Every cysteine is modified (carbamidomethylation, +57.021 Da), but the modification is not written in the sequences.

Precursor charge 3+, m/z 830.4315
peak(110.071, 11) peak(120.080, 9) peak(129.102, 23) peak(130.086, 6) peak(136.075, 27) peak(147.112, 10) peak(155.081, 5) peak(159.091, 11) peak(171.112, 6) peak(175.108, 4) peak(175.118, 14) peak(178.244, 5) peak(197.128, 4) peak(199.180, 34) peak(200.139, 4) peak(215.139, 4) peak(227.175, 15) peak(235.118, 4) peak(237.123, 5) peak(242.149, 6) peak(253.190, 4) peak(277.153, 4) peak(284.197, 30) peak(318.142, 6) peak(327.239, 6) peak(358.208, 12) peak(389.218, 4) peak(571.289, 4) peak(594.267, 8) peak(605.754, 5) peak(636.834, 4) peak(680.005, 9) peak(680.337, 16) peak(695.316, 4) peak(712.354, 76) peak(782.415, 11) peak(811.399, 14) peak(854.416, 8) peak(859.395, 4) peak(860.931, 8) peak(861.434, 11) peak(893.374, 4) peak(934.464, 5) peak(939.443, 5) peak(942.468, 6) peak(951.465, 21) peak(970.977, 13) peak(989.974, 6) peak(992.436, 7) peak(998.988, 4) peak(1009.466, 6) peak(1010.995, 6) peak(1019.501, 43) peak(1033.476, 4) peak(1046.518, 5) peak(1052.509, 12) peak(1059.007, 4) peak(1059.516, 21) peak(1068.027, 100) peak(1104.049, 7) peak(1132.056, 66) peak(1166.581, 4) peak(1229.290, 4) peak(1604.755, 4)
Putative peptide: LIGAPPGYVGYEEGGQLTEQVRR, probable, 90%
Mods: none; Calculated mass: 2488.2710 Da; Precursor error: +0.7 ppm; Matched intensity: 56%; Cleavages seen: 10 of 22; Precursor neutral mass: 2488.273 Da; Residues the ladder does not order: G10-E12, E13-R22
Fragment assignments: 136.08 imm. Y, 155.08 int. PG, 171.11 int. IG, 175.12 y1, 197.13 int. LT-H2O, 199.18 a2, 215.14 int. LT, 227.18 b2, 242.15 int. QL, 284.20 b3, 318.14 int. PGY, 571.29 int. PPGYVG, 636.83 y11²⁺, 811.40 y14²⁺, 860.93 y15²⁺, 861.43 y15²⁺ M+1, 942.47 y16²⁺, 970.98 y17²⁺, 1011.00 y18-NH3²⁺, 1019.50 y18²⁺, 1059.52 y19-NH3²⁺, 1068.03 y19²⁺, 1132.06 y21²⁺, 1604.76 y14-NH3

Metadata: Taxon: Prevotella intermedia ATCC 25611 = DSM 20706. Digest: trypsin. Instrument = Orbitrap Fusion Lumos.